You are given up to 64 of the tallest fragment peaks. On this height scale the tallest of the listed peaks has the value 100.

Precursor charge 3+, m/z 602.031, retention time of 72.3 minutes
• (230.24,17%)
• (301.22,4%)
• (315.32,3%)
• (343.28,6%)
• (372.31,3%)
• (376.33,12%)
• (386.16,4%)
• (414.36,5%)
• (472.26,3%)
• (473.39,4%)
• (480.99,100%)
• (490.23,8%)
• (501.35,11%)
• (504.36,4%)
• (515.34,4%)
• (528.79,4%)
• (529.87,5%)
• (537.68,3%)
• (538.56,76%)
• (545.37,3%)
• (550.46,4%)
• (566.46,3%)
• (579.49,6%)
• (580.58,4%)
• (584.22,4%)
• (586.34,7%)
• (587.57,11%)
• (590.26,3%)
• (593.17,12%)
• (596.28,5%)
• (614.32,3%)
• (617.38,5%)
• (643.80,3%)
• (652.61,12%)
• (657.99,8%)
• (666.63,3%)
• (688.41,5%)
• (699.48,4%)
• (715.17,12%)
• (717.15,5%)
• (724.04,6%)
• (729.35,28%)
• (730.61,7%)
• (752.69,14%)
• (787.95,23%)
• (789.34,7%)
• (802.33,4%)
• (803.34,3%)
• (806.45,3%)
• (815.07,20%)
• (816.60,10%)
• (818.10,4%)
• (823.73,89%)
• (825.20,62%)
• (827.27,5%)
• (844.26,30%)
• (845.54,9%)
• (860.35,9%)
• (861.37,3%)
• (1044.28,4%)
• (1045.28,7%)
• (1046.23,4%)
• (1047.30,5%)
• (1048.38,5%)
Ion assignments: 376.33 y1 +K(+229.16); 490.23 y2 +N; 480.99 y4^2 +K(+229.16)L; 538.56 y5^2 +D; 652.61 y7^2 +ID; 752.69 y9^2 +AE; 301.22 b1 +(+229.16)-A; 372.31 b2 +A; 501.35 b3 +E; 614.32 b4 +I; 729.35 b5 +D; 844.26 b6 +D; 657.99 b8^2 +K(+229.16)L; 715.17 b9^2 +N
Sequence: (+229.16)-AAEIDDK(+229.16)LNK(+229.16) [0.99]
Calculated monoisotopic mass: 1803.0710 Da; Explained intensity: 42%; Neutral mass: 1803.071 Da; Order not fixed by the main ion series: K7-L8

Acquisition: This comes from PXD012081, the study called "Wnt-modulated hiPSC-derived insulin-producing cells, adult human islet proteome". This sample is of Homo sapiens origin. The sample: run type: fraction series; material: hiPSC-derived pancreatic endocrine cells and adult pancreatic islets (mixed in TMT pool); extract: basic pH reversed-phase peptide fraction. Proteolytic enzyme: trypsin. The instrument in this experiment was Orbitrap Fusion; ions were fragmented by CID. Fragment tolerance: 0.5 m/z.